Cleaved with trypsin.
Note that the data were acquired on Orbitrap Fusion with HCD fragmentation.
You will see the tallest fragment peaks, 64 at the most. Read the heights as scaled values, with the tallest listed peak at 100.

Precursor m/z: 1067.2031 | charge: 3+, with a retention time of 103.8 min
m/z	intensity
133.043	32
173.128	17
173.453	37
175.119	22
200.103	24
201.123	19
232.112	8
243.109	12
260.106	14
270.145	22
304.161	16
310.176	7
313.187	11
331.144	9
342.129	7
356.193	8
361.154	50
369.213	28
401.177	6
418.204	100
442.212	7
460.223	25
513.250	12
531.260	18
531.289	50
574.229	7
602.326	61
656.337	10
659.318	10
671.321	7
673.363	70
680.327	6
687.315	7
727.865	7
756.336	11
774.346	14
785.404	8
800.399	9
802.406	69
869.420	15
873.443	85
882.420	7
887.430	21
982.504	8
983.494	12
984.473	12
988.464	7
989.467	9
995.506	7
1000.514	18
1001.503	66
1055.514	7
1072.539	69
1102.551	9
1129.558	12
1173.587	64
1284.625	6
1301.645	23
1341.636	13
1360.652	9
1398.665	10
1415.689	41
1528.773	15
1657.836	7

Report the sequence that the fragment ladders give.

The precursor m/z of 1067.2031 at charge 3+ translates to a neutral mass of 3198.587 Da.

y series, read from the C-terminus, starting from water plus a proton (19.018):
y1 175.119: +156.101 = R
y2 304.161: +129.042 = E
y3 418.204: +114.043 = N
y4 531.289: +113.085 = L/I
y5 602.326: +71.037 = A
y6 673.363: +71.037 = A
y7 802.406: +129.043 = E
y8 873.443: +71.037 = A
y9 1001.503: +128.060 = Q
y10 1072.539: +71.036 = A
y11 1173.587: +101.048 = T
y12 1301.645: +128.058 = Q
y13 1415.689: +114.044 = N
y14 1528.773: +113.084 = L/I
Final y -> MH+: 1670.82 = a stretch that the mass alone does not identify

With a proton (1.007) as the starting point, the b ladder from the N-terminus reads:
b2 201.123: +200.116 = maybe L/I + S, or T + V; order not shown
b3 361.154: +160.031 = C(+57.02)
b4 460.223: +99.069 = V
b5 531.260: +71.037 = A
b6 659.318: +128.058 = Q
b7 774.346: +115.028 = D
b8 887.430: +113.084 = L/I
b9 1000.514: +113.084 = L/I
b10 1129.558: +129.044 = E

Across the two ladders, b 1129.558 to the complement of y 1528.773: 542.27 = a stretch that the mass alone does not identify

Partial sequence: <gap 200.116>C[+57.0215]VAQDLLE<gap 542.27>LNQTAQAEAALNER. Each L may be isoleucine.

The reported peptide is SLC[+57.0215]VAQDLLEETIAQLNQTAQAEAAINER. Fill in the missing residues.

SL accounts for the 200.116 gap (calc. 200.116).
ETIAQ accounts for the 542.27 gap (calc. 542.270).
Whole peptide: calculated 3198.583 Da, measured 3198.587.

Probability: 99%
Explained peaks: 175.12 [y(1) +R], 304.16 [y(2) +E], 418.20 [y(3) +N], 531.29 [y(4) +I], 602.33 [y(5) +A], 673.36 [y(6) +A], 802.41 [y(7) +E], 873.44 [y(8) +A], 1001.50 [y(9) +Q], 1072.54 [y(10) +A], 1173.59 [y(11) +T], 1301.65 [y(12) +Q], 1415.69 [y(13) +N], 1528.77 [y(14) +L], 201.12 [b(2) +SL], 361.15 [b(3) +C[+57.0215]], 460.22 [b(4) +V], 531.26 [b(5) +A], 659.32 [b(6) +Q], 774.35 [b(7) +D], 887.43 [b(8) +L], 1000.51 [b(9) +L], 1129.56 [b(10) +E], 401.18 [y(3)-NH3], 656.34 [y(6)-NH3], 984.47 [y(9)-NH3], 1055.51 [y(10)-NH3], 1284.63 [y(12)-NH3], 1398.67 [y(13)-NH3], 442.21 [b(4)-H2O], 513.25 [b(5)-H2O], 756.34 [b(7)-H2O], 869.42 [b(8)-H2O], 982.50 [b(9)-H2O], 983.49 [b(9)-NH3], 1341.64 [b(12)-H2O], 173.13 [a(2)], 200.10 [int(AQ)], 232.11 [int(C[+57.0215]V-CO)], 243.11 [int(NQ)], 260.11 [int(C[+57.0215]V)], 313.19 [int(IAQ)], 331.14 [int(C[+57.0215]VA)], 356.19 [int(QLN)], 133.04 [immonium C(cam)]